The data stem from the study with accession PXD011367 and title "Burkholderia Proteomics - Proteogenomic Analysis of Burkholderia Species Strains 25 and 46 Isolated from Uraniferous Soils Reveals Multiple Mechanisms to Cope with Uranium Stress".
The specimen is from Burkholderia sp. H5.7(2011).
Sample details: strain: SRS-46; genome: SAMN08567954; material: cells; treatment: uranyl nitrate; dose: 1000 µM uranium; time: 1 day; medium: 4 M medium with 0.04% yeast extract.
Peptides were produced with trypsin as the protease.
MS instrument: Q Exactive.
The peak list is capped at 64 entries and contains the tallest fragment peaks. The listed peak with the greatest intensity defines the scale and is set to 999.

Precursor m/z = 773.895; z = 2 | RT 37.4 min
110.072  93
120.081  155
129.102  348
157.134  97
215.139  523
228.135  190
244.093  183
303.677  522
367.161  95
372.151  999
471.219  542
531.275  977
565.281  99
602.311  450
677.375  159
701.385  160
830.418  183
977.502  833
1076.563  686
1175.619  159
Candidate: NEQVVFEVAPDATK - 99%
PTMs: none
Explained intensity: 79%
Cleavages seen: 8 of 13
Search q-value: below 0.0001
Residues the ladder does not order: N1-E2, P10-K14
Peak labels: 120.081 imm F; 129.102 y(1)-H2O+; 228.135 int. QV; 244.093 b(2)+; 372.151 b(3)+; 471.219 b(4)+; 531.275 y(5)+; 602.311 y(6)+; 701.385 y(7)+; 830.418 y(8)+; 977.502 y(9)+; 1076.563 y(10)+; 1175.619 y(11)+